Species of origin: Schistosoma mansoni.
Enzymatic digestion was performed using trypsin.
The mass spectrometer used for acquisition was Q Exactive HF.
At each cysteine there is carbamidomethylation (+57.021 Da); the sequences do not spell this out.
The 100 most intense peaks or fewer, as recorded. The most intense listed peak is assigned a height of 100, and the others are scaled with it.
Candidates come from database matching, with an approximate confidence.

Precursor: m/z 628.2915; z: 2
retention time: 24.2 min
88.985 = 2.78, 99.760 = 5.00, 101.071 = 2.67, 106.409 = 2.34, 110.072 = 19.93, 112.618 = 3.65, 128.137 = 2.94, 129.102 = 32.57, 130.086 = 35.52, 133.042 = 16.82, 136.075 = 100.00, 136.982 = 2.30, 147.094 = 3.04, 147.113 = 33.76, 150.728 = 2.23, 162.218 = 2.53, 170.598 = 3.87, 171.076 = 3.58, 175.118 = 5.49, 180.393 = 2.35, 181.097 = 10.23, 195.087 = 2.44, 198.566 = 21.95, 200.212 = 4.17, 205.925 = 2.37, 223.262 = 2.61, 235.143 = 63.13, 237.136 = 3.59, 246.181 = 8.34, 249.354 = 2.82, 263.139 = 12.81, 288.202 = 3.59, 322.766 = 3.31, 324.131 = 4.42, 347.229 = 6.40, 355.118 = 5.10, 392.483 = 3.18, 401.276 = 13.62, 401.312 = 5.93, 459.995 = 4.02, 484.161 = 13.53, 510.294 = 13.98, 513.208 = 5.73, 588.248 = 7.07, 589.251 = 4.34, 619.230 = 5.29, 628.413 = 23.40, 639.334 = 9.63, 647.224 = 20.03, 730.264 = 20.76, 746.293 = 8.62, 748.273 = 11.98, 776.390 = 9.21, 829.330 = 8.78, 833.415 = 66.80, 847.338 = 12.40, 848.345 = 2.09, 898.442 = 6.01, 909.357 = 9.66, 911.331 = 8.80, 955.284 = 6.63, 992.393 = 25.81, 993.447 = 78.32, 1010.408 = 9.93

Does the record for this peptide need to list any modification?
The answer is no.

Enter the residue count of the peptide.
10 residues in total.

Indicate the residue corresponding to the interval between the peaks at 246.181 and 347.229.
The gap equals 101.048 and corresponds to threonine (T), which has a residue mass of 101.048.

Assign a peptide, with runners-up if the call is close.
{"VYCGHEYTVK": "99%"}

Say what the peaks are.
110.072 imm. H
129.102 y1-H2O
130.086 y1-NH3
133.042 imm. C(cam)
136.075 imm. Y
147.113 y1
195.087 GH internal
235.143 a2
246.181 y2
263.139 b2
324.131 GHE internal
347.229 y3
355.118 CGH internal
484.161 CGHE internal
510.294 y4
639.334 y5
746.293 b6
776.390 y6
833.415 y7
909.357 b7
992.393 b8-H2O
993.447 y8
1010.408 b8

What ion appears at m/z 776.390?
m/z: 776.390 | Ion: y6 | Description: the last 6 residues (HEYTVK), charge 1+

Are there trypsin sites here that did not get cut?
No, none.

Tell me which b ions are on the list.
b2, b6, b7 and b8.

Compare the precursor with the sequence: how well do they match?
Computed m/z 628.2924, giving -1.5 ppm error.